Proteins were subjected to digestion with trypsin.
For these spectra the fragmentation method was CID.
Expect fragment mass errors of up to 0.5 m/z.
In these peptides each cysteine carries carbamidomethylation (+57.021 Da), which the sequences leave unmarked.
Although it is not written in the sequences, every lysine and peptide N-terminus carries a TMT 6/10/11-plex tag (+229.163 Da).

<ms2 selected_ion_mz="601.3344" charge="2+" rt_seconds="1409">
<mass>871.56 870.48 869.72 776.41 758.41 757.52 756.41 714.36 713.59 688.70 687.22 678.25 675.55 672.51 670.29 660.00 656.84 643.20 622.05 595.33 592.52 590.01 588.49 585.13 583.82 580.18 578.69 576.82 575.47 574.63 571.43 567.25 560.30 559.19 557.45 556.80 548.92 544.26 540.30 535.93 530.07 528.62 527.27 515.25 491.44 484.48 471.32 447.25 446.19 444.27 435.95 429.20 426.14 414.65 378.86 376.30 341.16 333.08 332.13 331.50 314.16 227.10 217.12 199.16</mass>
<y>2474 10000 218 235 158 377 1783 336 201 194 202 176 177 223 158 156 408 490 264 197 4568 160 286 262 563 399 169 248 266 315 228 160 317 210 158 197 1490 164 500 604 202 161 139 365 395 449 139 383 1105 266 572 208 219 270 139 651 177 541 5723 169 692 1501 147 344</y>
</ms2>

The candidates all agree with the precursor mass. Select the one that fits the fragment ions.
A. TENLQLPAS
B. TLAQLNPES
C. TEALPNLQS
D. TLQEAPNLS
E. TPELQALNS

B, TLAQLNPES. Number of matched b and y ions: 5 for A, 11 for B, 2 for C, 6 for D and 6 for E.

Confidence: 0.99
Explained peaks: 314.16 (y3-H2O+), 332.13 (y3+), 429.20 (y4-NH3+), 444.27 (b2+), 446.19 (y4+), 447.25 (y4+ M+1), 515.25 (b3+), 559.19 (y5+), 592.52 (prec-H2O++), 687.22 (y6+), 756.41 (b5+), 757.52 (b5+ M+1), 870.48 (b6+), 871.56 (b6+ M+1)